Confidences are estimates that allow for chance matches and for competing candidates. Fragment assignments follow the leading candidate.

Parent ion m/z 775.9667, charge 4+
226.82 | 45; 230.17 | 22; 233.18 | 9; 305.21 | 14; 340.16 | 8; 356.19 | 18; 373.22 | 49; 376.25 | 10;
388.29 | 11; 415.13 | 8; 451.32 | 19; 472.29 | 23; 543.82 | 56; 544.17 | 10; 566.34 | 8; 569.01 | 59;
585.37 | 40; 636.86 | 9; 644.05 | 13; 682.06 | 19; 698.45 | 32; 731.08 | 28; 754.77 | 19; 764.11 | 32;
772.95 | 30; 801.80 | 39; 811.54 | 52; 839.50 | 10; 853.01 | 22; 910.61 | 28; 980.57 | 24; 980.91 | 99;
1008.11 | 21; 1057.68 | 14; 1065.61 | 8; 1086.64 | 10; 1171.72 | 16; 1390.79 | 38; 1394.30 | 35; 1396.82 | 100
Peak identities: 373.22 (y3 +PTR), 472.29 (y4 +V), 585.37 (y5 +L), 698.45 (y6 +I), 811.54 (y7 +L), 910.61 (y8 +V), 1057.68 (y9 +F), 1171.72 (y10 +N), 1396.82 (y12 +PQ), 1008.11 (y14²⁺ +WK(tmtpro)), 1065.61 (y15²⁺ +D), 376.25 (b1 +(tmtpro)-A), 1086.64 (b4 +YK(tmtpro)D), 543.82 (b4²⁺), 636.86 (b5²⁺ +W), 853.01 (b6²⁺ +K(tmtpro)), 569.01 (b6³⁺), 644.05 (b8³⁺ +PQ), 682.06 (b9³⁺ +N), 731.08 (b10³⁺ +F), 764.11 (b11³⁺ +V), 801.80 (b12³⁺ +L), 839.50 (b13³⁺ +I), 356.19 (y3-NH3), 340.16 (PQN internal), 305.21 (whole tag)
Likeliest peptide: (tmtpro)-AYK(tmtpro)DWK(tmtpro)PQNFVLILVPTR
Confidence: almost certain, 99%
Modifications: a TMTpro tag on the N-terminus, a TMTpro tag on K3 and a TMTpro tag on K6; Calculated mass: 3099.8419 Da; Error: -1.3 ppm; Bonds covered: 13 of 17; From protein: ATP-dependent RNA helicase (rhlB, Q6MHS8); Taxon: Bdellovibrio bacteriovorus; Residues the ladder does not order: Y2-K3, P7-Q8, P16-R18

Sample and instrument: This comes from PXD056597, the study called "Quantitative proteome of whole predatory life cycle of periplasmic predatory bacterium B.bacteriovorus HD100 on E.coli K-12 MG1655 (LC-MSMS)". Taxon: Bdellovibrio bacteriovorus HD100. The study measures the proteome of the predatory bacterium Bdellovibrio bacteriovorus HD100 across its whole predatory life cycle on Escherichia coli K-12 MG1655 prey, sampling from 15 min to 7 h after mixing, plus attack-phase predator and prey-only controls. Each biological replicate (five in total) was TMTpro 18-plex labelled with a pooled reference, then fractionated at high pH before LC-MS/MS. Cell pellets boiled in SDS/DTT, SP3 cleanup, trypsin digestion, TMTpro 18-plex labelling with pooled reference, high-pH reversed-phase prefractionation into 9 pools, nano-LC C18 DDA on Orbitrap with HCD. Proteins were digested with trypsin. MS/MS acquired on Orbitrap Fusion Lumos.